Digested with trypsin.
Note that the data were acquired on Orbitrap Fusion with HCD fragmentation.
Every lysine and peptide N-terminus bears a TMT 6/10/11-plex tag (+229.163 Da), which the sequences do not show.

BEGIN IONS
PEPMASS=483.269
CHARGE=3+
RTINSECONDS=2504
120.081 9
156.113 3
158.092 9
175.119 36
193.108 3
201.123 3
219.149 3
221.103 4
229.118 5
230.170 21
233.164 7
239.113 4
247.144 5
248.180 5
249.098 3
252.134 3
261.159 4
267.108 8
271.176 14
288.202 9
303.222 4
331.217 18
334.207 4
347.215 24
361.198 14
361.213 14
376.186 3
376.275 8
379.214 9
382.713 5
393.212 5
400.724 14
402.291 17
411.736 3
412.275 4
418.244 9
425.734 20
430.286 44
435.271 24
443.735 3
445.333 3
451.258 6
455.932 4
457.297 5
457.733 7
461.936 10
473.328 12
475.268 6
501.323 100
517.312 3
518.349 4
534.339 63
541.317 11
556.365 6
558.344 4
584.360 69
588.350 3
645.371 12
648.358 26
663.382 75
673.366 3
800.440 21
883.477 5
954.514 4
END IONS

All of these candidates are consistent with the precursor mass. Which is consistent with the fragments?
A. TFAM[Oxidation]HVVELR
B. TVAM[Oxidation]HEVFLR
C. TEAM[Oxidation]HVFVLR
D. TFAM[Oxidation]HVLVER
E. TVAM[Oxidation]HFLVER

Answer: B, TVAM[Oxidation]HEVFLR.

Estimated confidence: 99%
What each peak is: 501.32 b3, 663.38 y5, 584.36 b4-CH4SO, 534.34 y4, 430.29 b2, 175.12 y1, 648.36 b4, 435.27 y3, 230.17 tag ion, 800.44 y6, 331.22 b1, 402.29 a2, 400.72 y6 2+, 271.18 y2-NH3, 473.33 a3, 645.37 y5-H2O, 461.94 precursor-CH4SO 3+, 288.20 y2, 418.24 y3-NH3, 120.08 imm F, 158.09 y1-NH3, 267.11 internal-HE, 457.73 b6 2+, 233.16 internal-FL-CO, 393.21 b5 2+, 883.48 y7-CH4SO, 247.14 internal-VF, 229.12 internal-EV, 239.11 internal-HE-CO, 954.51 y8-CH4SO, 261.16 internal-FL, 303.22 a1, 412.28 b2-H2O, 201.12 internal-EV-CO, 376.19 internal-EVF, 219.15 internal-VF-CO, 517.31 y4-NH3, 249.10 internal-HE-H2O